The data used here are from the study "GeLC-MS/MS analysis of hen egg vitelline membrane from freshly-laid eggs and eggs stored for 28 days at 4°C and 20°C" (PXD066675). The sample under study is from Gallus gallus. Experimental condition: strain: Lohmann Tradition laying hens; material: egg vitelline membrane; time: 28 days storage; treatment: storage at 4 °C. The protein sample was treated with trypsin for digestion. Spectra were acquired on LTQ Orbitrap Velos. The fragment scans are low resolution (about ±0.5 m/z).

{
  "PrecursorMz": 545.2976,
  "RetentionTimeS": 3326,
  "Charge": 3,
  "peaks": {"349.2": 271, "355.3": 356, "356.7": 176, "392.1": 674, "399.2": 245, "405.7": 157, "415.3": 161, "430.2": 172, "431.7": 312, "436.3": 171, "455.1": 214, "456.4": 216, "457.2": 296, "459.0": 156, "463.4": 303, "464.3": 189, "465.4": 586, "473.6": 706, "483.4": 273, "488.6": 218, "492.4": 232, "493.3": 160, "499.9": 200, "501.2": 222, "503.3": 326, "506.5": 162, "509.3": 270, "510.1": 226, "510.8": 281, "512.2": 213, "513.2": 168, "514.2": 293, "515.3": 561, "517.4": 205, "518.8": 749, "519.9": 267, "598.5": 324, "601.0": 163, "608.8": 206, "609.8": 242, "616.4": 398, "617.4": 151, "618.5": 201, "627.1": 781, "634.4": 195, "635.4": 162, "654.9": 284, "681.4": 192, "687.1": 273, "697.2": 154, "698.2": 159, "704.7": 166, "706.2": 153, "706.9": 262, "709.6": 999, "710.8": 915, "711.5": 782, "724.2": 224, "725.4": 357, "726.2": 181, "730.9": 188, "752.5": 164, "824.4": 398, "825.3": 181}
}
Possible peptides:
  RVVKDVLDYFHSR (95%)
Mass error: -1.6 ppm | Matched intensity: 22% | Bonds covered: 7 of 12 | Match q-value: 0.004 | Precursor neutral mass: 1632.871 Da
Ions assigned:
y5: 709.6
y8²⁺: 518.8
y6: 824.4
b3: 355.3
b5: 598.5
b8²⁺: 463.4
b11²⁺: 687.1
b4: 483.4
y3: 399.2
b10²⁺: 618.5
y6 iso1: 825.3